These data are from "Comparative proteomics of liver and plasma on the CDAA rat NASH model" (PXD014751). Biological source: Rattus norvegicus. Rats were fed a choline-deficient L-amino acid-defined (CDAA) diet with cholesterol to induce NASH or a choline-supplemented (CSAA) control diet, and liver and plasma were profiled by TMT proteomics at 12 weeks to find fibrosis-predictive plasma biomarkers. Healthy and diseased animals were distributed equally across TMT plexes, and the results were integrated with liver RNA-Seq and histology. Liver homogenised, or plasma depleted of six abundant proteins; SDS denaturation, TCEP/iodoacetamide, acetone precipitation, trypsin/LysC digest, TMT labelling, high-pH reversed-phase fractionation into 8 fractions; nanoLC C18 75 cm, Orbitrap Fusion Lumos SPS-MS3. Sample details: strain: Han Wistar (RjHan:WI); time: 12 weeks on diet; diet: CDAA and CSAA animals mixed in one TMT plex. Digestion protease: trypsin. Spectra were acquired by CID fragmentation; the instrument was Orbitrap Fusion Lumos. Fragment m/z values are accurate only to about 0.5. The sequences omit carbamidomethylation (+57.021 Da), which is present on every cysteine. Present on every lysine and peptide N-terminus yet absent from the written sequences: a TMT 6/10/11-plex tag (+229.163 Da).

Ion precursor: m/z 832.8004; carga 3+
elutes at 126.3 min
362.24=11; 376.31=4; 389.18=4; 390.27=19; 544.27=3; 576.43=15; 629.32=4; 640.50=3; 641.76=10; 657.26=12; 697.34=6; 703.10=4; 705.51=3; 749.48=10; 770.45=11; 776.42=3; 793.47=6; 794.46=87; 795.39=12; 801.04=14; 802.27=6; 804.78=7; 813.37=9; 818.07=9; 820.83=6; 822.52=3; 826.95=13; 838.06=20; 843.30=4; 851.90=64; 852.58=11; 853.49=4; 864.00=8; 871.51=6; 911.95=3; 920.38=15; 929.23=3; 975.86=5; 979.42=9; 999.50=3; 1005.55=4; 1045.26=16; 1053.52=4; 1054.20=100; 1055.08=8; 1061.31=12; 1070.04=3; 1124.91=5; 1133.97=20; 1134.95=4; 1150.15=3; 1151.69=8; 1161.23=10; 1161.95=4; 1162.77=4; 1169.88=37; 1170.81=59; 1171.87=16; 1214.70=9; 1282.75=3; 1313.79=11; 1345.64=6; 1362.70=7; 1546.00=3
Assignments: 376.31 (y1+ +K); 640.50 (y3+ +TY); 794.46 (y5+ +PG); 1151.69 (y6+ +K); 1282.75 (y7+ +M); 641.76 (y7++); 749.48 (y9++ +SQ); 813.37 (y10++ +Q); 864.00 (y11++ +T); 1005.55 (y14++ +GLL); 1054.20 (y15++ +P); 390.27 (b1+ +C); 544.27 (b3+ +PG); 657.26 (b4+ +L); 770.45 (b5+ +L); 871.51 (b6+ +T); 999.50 (b7+ +Q); 1214.70 (b9+ +SQ); 1345.64 (b10+ +M); 851.90 (b11++ +K); 929.23 (b13++ +PG); 979.42 (b14++ +T); 1061.31 (b15++ +Y); 776.42 (y5-H2O+); 1045.26 (y15-H2O++); 362.24 (a1+); 629.32 (a4+); 576.43 (y6++ or y11+++); 920.38 (y12++ or b13-H2O++); 826.95 (parent-H2O+++); 795.39 (y5+ iso1)
Proposed sequence: CPGLLTQSQMKPGTYK [99%]
Precursor error: -2.2 ppm; Matched intensity: 61%; Bond coverage: 13 of 15; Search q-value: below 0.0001; Residues whose order the peaks leave open: S8-Q9, P12-G13